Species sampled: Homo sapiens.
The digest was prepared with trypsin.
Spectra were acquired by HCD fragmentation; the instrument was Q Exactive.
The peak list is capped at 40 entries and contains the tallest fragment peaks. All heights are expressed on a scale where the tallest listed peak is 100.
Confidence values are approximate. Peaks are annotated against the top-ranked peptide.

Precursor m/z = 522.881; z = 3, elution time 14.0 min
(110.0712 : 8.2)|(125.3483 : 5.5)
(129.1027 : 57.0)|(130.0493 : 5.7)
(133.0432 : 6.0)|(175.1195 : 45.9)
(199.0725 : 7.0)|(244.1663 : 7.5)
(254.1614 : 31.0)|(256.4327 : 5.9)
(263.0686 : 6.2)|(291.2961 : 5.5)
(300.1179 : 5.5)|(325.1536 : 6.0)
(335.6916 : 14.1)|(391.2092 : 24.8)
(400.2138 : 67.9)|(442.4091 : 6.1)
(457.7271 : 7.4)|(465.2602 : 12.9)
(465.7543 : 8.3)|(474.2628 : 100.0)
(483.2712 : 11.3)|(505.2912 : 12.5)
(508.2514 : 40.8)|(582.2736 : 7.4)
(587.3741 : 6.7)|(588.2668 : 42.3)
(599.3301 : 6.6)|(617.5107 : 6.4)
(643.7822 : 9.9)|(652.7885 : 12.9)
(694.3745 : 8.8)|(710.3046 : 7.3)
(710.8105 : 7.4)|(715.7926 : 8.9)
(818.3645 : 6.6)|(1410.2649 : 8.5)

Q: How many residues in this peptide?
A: Number of residues: 13.

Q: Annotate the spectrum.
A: imm(C(cam)) at 133.04 | y1 at 175.12 | b2-CH4SO at 199.07 | int. RP at 254.16 | b2 at 263.07 | y6++ at 335.69 | y7-H2O++ at 391.21 | y7++ at 400.21 | y8++ at 457.73 | y9++ at 508.25 | y10++ at 588.27 | y11-H2O++ at 643.78 | y11++ at 652.79 | y12++ at 710.30 | y12++ 13C at 710.81

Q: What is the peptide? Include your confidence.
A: M[Oxidation]DEC[Carbamidomethyl]TDEGGRPQR
Conf.: 0.99
Not ruled out: none in contention

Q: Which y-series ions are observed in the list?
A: y1, y6, y7, y8, y9, y10, y11 and y12.

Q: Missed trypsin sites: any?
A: There are none.